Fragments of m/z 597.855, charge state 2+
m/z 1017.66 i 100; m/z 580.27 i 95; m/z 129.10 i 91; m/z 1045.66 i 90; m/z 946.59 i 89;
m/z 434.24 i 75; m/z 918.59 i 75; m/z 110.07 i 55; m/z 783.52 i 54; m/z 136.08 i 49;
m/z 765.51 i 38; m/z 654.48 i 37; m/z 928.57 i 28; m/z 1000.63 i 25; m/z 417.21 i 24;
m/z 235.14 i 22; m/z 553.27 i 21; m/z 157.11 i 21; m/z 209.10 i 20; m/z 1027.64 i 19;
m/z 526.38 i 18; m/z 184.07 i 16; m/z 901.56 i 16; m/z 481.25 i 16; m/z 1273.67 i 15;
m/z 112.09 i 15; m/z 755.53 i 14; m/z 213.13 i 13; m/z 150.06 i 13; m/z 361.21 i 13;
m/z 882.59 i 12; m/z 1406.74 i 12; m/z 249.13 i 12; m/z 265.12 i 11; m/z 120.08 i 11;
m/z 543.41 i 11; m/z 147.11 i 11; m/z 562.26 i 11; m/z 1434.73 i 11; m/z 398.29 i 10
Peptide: RLKKKEYVM
Reliability: 0.99
Chemical formula: C54H95N15O13S | Share of listed intensity explained: 36% | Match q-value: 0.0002 | Source protein: CREB/ATF bZIP transcription factor (CREBZF, Q9NS37) | Taxon: Homo sapiens | Order not shown by the fragments: R1-K3
Explained peaks:
* 946.59 = b7
* 918.59 = a7
* 783.52 = b6
* 136.08 = Imm-Y
* 765.51 = b6-H2O
* 654.48 = b5
* 928.57 = b7-H2O
* 1027.64 = b8-H2O
* 526.38 = b4
* 112.09 = Imm-R-NH3
* 755.53 = a6
* 150.06 = y1
* 249.13 = y2
* 398.29 = b3

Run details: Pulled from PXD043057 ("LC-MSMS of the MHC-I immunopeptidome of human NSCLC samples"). The sample was prepared from Homo sapiens. These are peptides measured without any protease digest. Instrument: orbitrap.